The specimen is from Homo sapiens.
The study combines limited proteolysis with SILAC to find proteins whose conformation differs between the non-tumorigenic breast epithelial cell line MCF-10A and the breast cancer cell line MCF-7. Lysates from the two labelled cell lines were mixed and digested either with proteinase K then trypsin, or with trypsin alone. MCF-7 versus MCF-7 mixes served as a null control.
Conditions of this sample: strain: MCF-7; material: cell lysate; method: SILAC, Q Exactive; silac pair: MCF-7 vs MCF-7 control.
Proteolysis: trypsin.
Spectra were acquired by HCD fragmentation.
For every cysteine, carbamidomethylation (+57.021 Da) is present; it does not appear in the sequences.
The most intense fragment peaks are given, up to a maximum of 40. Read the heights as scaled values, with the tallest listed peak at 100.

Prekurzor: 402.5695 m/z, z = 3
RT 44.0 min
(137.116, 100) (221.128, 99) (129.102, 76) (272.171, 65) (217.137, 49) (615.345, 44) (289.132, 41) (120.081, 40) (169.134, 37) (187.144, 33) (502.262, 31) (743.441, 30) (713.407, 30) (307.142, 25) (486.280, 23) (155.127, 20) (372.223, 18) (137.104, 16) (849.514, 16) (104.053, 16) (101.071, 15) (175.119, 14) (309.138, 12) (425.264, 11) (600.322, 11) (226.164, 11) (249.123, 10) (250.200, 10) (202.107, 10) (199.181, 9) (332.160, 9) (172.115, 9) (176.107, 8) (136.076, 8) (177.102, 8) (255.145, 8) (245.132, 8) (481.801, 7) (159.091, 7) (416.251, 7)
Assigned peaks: 175.12 = y1, 272.17 = y2, 502.26 = y4, 615.35 = y5, 743.44 = y6, 372.22 = y6^2+, 249.12 = b2, 255.15 = y2-17, 332.16 = b3-18, 221.13 = a2, 120.08 = imm. F
Sequence: TFTLKLTEPR 0.99
PTMs: none
Calculated mass: 1204.6816 Da
Precursor error: +4.2 ppm
Source protein: PDZ domain-containing protein GIPC1 (GIPC1, O14908)
Order not fixed by the main ion series: T1-F2, T3-L4, T7-E8